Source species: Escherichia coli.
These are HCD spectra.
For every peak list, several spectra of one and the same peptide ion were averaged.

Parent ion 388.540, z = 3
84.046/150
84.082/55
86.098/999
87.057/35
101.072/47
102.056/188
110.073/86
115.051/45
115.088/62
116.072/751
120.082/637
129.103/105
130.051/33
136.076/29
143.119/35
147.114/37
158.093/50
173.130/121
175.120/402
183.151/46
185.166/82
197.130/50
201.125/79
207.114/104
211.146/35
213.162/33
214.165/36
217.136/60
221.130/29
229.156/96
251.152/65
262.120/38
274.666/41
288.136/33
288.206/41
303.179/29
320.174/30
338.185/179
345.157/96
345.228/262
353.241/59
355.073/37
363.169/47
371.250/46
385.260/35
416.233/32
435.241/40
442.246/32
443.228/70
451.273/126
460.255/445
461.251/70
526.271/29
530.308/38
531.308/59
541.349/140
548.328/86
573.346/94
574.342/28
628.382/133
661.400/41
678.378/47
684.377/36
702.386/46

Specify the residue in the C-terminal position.
R = arginine.

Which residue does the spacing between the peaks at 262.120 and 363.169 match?
Gap: 101.049 | Match: threonine (T) | Residue mass: 101.048

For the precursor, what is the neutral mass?
Neutral mass: 1162.598 Da; formula: (m/z − 1.00728) × 3.

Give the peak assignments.
* 175.120 = y1
* 288.206 = y2
* 345.228 = y3
* 460.255 = y4
* 573.346 = y5
* 702.386 = y6
* 115.051 = b2
* 262.120 = b3
* 363.169 = b4
* 158.093 = y1-NH3
* 442.246 = y4-H2O
* 443.228 = y4-NH3
* 684.377 = y6-H2O
* 345.157 = b4-H2O
* 87.057 = a2
* 173.130 = internal-TV-CO
* 201.125 = internal-TV
* 84.046 = Imm-E-H2O
* 86.098 = Imm-L/I
* 102.056 = Imm-E
* 120.082 = Imm-F
* 461.251 = y4 iso1
* 574.342 = y5 iso1

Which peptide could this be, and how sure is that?
GGFTVELN[Deamidated]GIR
Match probability: 0.99